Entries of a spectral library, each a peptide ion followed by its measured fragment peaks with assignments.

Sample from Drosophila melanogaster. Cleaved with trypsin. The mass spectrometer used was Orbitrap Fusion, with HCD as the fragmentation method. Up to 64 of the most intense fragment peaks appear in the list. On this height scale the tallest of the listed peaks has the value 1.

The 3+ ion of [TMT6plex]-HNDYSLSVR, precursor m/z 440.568
136.076	1.000 "imm Y"
175.119	0.810 "y1"
230.170	0.729 "tag ion"
298.653	0.704 "b3^2"
221.154	0.640
561.335	0.528 "y5"
367.229	0.492 "b1"
241.139	0.437 "b2^2"
158.092	0.388 "y1-NH3"
361.219	0.379 "y3"
338.182	0.348
290.139	0.346 "b3-NH3^2"
110.071	0.335 "imm H"
596.298	0.313 "b3"
227.956	0.302
474.302	0.282 "y4"
170.120	0.271
264.670	0.260
722.348	0.244
343.254	0.231
585.379	0.218
167.092	0.192
159.112	0.189 "SV-CO internal"
388.239	0.187
416.234	0.177
481.272	0.177 "b2"
227.967	0.168
344.193	0.167 "y3-NH3"
173.128	0.162 "SL-CO internal"
112.087	0.151 "imm R-NH3"
339.234	0.142 "a1"
116.071	0.128
251.102	0.128 "YS internal"
376.275	0.128
187.107	0.125 "SV internal"
428.225	0.125
262.150	0.119
456.339	0.116
725.357	0.115
133.043	0.114
665.289	0.107
201.124	0.106 "SL internal"
348.668	0.093
257.161	0.093 "y2-NH3"
287.191	0.091
288.155	0.089 "SLS internal"
453.208	0.088
173.149	0.086
387.256	0.085
627.295	0.084
724.402	0.082 "y6"
357.673	0.078
347.204	0.076
524.314	0.076
315.258	0.075
528.332	0.075
553.293	0.071
721.344	0.070
184.118	0.070 "b1^2"
538.319	0.070
115.087	0.068
475.299	0.066
359.213	0.066
508.260	0.063
Match probability: 0.99

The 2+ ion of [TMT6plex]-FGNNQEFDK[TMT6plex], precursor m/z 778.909
230.170	1.000 "tag ion"
376.275	0.541 "y1"
1398.682	0.263
1181.541	0.237 "b8"
1402.690	0.179
919.445	0.168 "b6"
377.238	0.167 "b1"
638.370	0.164 "y3"
770.395	0.151 "prec-NH3^2"
662.345	0.148 "b4"
1401.689	0.142
349.243	0.139 "a1"
790.405	0.135 "b5"
548.302	0.128 "b3"
1180.578	0.117 "y8"
1381.660	0.107
491.302	0.105 "y2"
767.412	0.099 "y4"
1327.639	0.096
188.159	0.090
1199.548	0.083
248.180	0.077
891.451	0.073 "a6"
176.159	0.071
434.260	0.071 "b2"
762.410	0.067 "a5"
1164.513	0.067 "b8-NH3"
634.351	0.065 "a4"
895.471	0.060 "y5"
120.081	0.059 "imm F"
1182.524	0.059
520.307	0.057 "a3"
1009.512	0.056 "y6"
679.372	0.043
878.446	0.043 "y5-NH3"
227.959	0.042
1384.662	0.040
173.149	0.040
186.152	0.039
1385.647	0.039
1038.520	0.038 "a7"
229.167	0.034
1066.512	0.032 "b7"
902.420	0.031 "b6-NH3"
592.816	0.030
1123.555	0.029 "y7"
451.285	0.028
874.424	0.028
670.879	0.028
175.119	0.028
175.156	0.027
1106.530	0.026 "y7-NH3"
176.165	0.025
313.243	0.025
1198.571	0.025
565.330	0.025
1163.544	0.025
1310.617	0.024
628.331	0.024
568.217	0.022
749.401	0.022 "y4-H2O"
1049.491	0.022 "b7-NH3"
648.355	0.022
877.458	0.022 "y5-H2O"
Match probability: 0.99